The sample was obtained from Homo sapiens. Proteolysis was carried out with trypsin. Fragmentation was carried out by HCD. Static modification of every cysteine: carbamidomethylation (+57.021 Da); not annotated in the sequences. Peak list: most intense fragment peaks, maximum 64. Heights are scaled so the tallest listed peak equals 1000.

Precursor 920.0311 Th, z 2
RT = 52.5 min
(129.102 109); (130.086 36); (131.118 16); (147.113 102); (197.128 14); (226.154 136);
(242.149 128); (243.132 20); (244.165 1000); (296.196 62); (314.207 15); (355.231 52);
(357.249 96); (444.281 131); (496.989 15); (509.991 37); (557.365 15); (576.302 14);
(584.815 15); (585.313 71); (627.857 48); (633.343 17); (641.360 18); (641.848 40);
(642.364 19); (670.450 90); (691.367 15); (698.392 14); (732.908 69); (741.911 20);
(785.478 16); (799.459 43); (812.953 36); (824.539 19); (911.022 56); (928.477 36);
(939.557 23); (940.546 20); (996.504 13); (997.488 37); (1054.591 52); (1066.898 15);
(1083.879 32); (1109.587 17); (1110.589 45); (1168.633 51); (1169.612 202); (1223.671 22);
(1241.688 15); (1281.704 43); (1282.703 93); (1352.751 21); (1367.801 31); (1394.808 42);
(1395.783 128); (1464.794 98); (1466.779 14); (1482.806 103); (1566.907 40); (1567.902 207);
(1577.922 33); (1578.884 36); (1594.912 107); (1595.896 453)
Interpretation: LQILSLRDN(+0.98)DLISLPK (prob. 0.99)
Mods: deamidation on N9 | Formula: C82H143N21O26 | Calculated monoisotopic mass: 1838.0513 Da | Error: -2.0 ppm | Protein match: Ras suppressor protein 1 (RSU1, Q15404) | Residues: 159-174 | Residues the ladder does not order: L1-Q2, L4-R7
Ions assigned:
129.10  y1-H2O
130.09  y1-NH3
147.11  y1
226.15  y2-H2O
242.15  b2
244.17  y2
296.20  internal ILS-H2O
314.21  internal ILS
355.23  b3
357.25  y3
444.28  y4
557.37  y5
576.30  b10-H2O++
585.31  b10++
633.34  b11-NH3++
641.85  b11++
670.45  y6
698.39  b12++
732.91  b13-H2O++
741.91  b13++
785.48  y7
799.46  y14++
824.54  b7
911.02  parent-H2O++
939.56  b8
1054.59  b9
1169.61  b10
1282.70  b11
1395.78  b12
1464.79  b13-H2O
1482.81  b13
1567.90  a14
1578.88  b14-NH3
1595.90  b14